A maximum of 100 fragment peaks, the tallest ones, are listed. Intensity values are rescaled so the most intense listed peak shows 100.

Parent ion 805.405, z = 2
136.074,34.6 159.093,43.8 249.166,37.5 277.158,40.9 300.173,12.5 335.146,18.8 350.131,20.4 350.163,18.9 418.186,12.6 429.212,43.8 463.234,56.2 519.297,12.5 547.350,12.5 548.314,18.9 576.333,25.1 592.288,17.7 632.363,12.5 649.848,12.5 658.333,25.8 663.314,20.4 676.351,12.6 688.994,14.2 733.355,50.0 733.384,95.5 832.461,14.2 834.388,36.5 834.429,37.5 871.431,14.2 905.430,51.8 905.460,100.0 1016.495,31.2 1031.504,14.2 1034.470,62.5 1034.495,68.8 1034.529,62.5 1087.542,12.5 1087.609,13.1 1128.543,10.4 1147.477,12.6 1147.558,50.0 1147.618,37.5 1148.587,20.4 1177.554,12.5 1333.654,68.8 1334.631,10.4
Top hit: IYWLEATGELVC[Carbamidomethyl]R - high
Monoisotopic mass: 1608.7970 Da
Share of listed intensity explained: 49%
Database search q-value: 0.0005
From protein: Trematode PH-like domain-containing protein (T265_12952, A0A075A7C0)
Organism: Opisthorchis viverrini
Order taken from the database: I1-Y2, E9-V11, C12-R13
Fragment annotation: y2 at 335.146 | y5 at 676.351 | y6 at 733.355 | y7 at 834.429 | y8 at 905.460 | y9 at 1034.495 | y10 at 1147.558 | y11 at 1333.654 | b2 at 277.158 | b3 at 463.234 | y5-H2O at 658.333 | y9-H2O at 1016.495 | WL internal at 300.173 | WLE internal at 429.212 | imm Y at 136.074 | imm W at 159.093

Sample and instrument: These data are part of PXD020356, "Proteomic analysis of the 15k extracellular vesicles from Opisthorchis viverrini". The sample was prepared from Opisthorchis viverrini. Sample conditions: material: extracellular vesicles pelleting at 15,000 g (microvesicles); extract: EV cargo (luminal) proteins. Cleaved with trypsin. Mass spectrometer used: TripleTOF 6600.